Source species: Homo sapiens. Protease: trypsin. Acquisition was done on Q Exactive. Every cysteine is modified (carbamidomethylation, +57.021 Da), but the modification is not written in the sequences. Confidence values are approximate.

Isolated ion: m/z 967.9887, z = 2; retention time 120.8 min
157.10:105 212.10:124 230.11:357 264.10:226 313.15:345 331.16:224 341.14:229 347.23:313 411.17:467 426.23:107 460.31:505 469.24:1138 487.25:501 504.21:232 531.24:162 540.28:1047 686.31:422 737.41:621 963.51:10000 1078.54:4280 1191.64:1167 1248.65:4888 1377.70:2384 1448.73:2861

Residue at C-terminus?
K = lysine.

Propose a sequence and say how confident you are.
1. (+43.01)-ITQTAEGLDPENYLSIK [fairly confident]

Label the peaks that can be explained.
963.51 y8
1248.65 y11
1078.54 y9
1448.73 y13
1377.70 y12
469.24 b4-18
540.28 b5-18
737.41 y6
460.31 y4
487.25 b4
230.11 internal TQ
313.15 internal TQT-18
347.23 y3
504.21 internal PENY
341.14 internal PEN
331.16 internal TQT
212.10 internal TQ-18
157.10 b1

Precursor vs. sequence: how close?
The theoretical m/z is 967.9889, which gives an error of -0.2 ppm.